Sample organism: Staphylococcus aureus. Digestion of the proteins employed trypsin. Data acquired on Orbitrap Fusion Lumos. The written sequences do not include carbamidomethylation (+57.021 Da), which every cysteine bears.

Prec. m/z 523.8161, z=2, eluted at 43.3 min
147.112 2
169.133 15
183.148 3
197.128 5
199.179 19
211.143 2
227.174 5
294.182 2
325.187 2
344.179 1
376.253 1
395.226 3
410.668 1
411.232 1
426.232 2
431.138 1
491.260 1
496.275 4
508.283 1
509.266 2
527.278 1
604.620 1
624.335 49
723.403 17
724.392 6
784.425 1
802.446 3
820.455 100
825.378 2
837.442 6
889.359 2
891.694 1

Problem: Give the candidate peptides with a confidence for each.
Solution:
* ILPVGATTFK (confidence 99%)

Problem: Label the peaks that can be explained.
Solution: 147.112 is y1 | 169.133 is PV-28 internal | 183.148 is LP-28 internal | 197.128 is PV internal | 199.179 is a2 | 211.143 is LP internal | 227.174 is b2 | 294.182 is y2 | 325.187 is PVGA internal | 395.226 is y3 | 426.232 is PVGAT internal | 496.275 is y4 | 527.278 is PVGATT internal | 624.335 is y6 | 723.403 is y7 | 802.446 is y8-18 | 820.455 is y8

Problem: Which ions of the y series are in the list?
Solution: y1, y2, y3, y4, y6, y7 and y8.

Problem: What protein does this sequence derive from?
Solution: Enolase (eno, O69174), residues 169 to 178; the same sequence is also encoded elsewhere (other genes: 1).

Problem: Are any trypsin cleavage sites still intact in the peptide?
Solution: Missed cleavages: none.

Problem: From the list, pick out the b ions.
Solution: b2.